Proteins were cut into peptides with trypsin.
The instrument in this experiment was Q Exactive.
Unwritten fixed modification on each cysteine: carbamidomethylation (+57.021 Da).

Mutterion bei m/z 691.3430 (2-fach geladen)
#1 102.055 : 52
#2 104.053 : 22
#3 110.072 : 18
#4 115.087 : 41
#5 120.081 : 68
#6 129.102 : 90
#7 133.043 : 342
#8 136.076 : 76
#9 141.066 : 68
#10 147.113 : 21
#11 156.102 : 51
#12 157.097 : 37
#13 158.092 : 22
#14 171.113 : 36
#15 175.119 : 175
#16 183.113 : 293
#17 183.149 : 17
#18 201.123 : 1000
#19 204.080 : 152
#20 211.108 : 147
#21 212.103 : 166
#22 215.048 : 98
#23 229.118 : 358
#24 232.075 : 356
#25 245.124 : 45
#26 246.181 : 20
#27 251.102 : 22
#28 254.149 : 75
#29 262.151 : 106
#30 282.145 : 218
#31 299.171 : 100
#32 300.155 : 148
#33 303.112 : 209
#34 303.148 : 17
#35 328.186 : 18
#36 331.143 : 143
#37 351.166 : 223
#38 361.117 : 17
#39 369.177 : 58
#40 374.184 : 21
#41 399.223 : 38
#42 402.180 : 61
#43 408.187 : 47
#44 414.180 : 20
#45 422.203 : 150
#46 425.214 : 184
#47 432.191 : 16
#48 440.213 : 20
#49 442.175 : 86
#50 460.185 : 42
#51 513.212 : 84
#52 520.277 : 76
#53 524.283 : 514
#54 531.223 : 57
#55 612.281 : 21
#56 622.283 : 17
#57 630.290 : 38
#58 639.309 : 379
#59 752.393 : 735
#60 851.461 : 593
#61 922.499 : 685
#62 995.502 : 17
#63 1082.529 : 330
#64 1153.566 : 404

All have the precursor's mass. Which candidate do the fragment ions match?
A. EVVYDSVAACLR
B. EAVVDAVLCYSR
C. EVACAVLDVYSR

Answer: C
Matches among the b and y ions: 4 for A, 6 for B and 15 for C.

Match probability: 0.99
Peak labels:
| m/z | ion |
|---|---|
| 201.123 | a2 |
| 752.393 | y6 |
| 922.499 | y8 |
| 851.461 | y7 |
| 524.283 | y4 |
| 1153.566 | y10 |
| 639.309 | y5 |
| 229.118 | b2 |
| 232.075 | int(AC) |
| 133.043 | imm. C(cam) |
| 1082.529 | y9 |
| 282.145 | b3-H2O |
| 303.112 | int(ACA) |
| 425.214 | y3 |
| 175.119 | y1 |
| 204.080 | int(AC-CO) |
| 300.155 | b3 |
| 211.108 | b2-H2O |
| 331.143 | int(VAC) |
| 262.151 | y2 |
| 442.175 | b4-H2O |
| 513.212 | b5-H2O |
| 136.076 | imm. Y |
| 402.180 | int(VACA) |
| 531.223 | b5 |
| 102.055 | a1 |
| 408.187 | y3-NH3 |
| 245.124 | y2-NH3 |
| 460.185 | b4 |
| 399.223 | int(AVLD) |
| 630.290 | b6 |
| 171.113 | int(VA) |
| 158.092 | y1-NH3 |
| 251.102 | int(YS) |
| 612.281 | b6-H2O |
| 328.186 | int(VLD) |
| 622.283 | y5-NH3 |
| 432.191 | a4 |